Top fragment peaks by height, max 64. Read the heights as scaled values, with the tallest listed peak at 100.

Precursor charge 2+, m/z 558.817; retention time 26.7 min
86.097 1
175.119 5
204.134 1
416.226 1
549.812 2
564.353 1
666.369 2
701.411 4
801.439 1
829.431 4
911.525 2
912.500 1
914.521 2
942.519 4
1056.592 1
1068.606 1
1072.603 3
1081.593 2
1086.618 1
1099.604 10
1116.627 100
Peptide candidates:
  STARHLYLR	very high, 99%
Theoretical neutral mass: 1115.6200 Da
Explained intensity: 86%
Bond coverage: 5 of 8
Organism: Homo sapiens
Observed mass: 1115.619 Da
Order not fixed by the main ion series: S1-R4
Identified fragments: 86.097 imm L/I, 175.119 y1+, 416.226 b4+, 549.812 precursor-H2O++, 564.353 y4+, 666.369 b6+, 701.411 y5+, 801.439 a7+, 829.431 b7+, 911.525 y7-NH3+, 914.521 a8+, 942.519 b8+, 1116.627 precursor+

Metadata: The sample originates from Homo sapiens. The sample: extract: MHC class I immunoprecipitated peptides. Sample preparation did not include digestion with a protease. Acquired on orbitrap.